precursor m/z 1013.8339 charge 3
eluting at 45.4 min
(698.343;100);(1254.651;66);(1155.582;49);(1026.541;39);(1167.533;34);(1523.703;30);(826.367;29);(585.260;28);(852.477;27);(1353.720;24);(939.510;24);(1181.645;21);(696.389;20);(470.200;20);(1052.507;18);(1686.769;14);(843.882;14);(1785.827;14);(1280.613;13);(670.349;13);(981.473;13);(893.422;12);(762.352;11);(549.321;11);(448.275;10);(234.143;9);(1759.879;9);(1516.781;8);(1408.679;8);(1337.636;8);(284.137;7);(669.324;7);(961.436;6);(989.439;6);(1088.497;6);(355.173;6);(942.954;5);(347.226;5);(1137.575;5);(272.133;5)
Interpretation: RDPSEIPWADLGADYVVESSGVFTTLSK
Conf.: 99%
Runners-up: n/a
Molecular formula: C136H207N33O46 | Matched intensity: 91% | Cleavages seen: 21 of 27 | Stretches of unproven order: R1-D2, P3-E5, P7-W8, G21-V22, S27-K28
Fragment ions:
234.143: y2
272.133: b2
284.137: int. PW
347.226: y3
355.173: int. PWA
448.275: y4
470.200: int. PWAD
549.321: y5
585.260: b5
669.324: b12++
670.349: a6
696.389: y6
698.343: b6
762.352: b14++
843.882: b15++
852.477: y8
893.422: b16++
939.510: y9
942.954: b17++
981.473: b8
1026.541: y10
1052.507: b9
1137.575: y11-H2O
1155.582: y11
1167.533: b10
1254.651: y12
1280.613: b11
1337.636: b12
1353.720: y13
1408.679: b13
1516.781: y14
1523.703: b14
1686.769: b15
1759.879: y17
1785.827: b16

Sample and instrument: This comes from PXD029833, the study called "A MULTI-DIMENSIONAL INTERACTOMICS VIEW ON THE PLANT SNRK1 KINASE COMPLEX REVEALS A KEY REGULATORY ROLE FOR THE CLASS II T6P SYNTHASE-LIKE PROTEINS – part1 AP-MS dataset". Derived from Arabidopsis thaliana. Proteolytic enzyme: trypsin.